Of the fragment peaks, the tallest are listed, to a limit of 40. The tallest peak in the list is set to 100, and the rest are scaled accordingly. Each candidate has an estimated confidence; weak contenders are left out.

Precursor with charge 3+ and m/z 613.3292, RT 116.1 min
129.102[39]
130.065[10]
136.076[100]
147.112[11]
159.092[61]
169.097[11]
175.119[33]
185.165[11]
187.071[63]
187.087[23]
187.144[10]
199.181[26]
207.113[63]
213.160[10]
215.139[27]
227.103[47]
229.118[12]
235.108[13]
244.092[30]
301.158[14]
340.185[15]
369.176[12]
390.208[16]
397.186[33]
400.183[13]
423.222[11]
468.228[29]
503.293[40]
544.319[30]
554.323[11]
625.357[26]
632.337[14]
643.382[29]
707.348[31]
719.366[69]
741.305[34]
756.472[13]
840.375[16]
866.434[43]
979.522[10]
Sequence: AYPELTLAIFSEISQR - near certain
Modifications: none | Elemental formula: C84H132N20O26 | Theoretical neutral mass: 1836.9622 Da | Error: +2.0 ppm | Explained intensity: 40% | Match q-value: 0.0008 | Neutral mass: 1836.966 Da | Order taken from the database: A1-Y2, P3-A8, S14-Q15
What each peak is: 175.12 = y1, 390.21 = y3, 503.29 = y4, 632.34 = y5, 719.37 = y6, 866.43 = y7, 979.52 = y8, 235.11 = b2, 207.11 = a2, 340.19 = internal PEL, 625.36 = internal PELTLA, 136.08 = imm(Y)

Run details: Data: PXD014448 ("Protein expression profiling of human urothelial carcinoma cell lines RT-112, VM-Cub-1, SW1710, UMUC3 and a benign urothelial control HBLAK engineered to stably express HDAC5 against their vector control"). The sample comes from Homo sapiens. Sample conditions: strain: SW1710; material: cultured cells; genotype: HDAC5 overexpression (lentiviral); health: urothelial carcinoma; medium: DMEM GlutaMAX with 10% fetal calf serum. The protease here was trypsin. These are HCD spectra acquired on Q Exactive.